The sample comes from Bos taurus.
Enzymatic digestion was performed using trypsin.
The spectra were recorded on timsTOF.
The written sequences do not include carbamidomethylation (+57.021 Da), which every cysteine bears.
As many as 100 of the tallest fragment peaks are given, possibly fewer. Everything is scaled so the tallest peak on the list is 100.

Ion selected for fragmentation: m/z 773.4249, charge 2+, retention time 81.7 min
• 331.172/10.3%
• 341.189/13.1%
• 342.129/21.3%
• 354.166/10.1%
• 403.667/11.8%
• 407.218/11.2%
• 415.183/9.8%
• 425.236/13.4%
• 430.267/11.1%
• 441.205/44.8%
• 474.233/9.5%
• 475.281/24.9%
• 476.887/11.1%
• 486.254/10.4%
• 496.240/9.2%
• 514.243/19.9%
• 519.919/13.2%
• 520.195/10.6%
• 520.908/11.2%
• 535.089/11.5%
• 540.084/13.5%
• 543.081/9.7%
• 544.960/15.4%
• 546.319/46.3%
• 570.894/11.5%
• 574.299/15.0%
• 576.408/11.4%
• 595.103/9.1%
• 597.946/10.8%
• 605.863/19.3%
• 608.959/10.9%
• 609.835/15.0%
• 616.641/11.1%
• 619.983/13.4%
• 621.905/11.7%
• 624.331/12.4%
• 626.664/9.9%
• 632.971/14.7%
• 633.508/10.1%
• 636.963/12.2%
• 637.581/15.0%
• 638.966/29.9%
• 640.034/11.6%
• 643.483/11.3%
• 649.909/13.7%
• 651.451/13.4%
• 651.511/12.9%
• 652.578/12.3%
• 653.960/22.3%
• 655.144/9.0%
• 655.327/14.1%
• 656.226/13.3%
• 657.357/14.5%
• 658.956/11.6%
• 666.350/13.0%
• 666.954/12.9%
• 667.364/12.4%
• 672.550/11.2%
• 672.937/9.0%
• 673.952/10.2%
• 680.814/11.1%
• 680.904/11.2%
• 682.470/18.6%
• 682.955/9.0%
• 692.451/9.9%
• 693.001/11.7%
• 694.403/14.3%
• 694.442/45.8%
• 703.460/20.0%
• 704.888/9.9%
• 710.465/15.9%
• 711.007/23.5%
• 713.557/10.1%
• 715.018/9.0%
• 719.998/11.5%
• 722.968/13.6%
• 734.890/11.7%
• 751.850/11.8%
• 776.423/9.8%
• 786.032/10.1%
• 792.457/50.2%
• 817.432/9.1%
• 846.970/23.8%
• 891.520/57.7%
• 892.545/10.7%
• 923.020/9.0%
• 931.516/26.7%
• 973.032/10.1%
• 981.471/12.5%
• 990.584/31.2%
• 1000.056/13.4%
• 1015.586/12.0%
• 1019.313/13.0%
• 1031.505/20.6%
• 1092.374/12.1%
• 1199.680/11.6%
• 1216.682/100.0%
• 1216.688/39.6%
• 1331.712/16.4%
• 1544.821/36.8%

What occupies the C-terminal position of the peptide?
K, that is, lysine.

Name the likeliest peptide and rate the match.
1. ITDPEVVFVANLTK 99%

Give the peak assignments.
y8	891.520
y7	792.457
y5	546.319
y11	1216.688
y9	990.584
y4	475.281
y12	1331.712
y12-18^2+	657.357
b6	655.327
y12^2+	666.350
y11-17	1199.680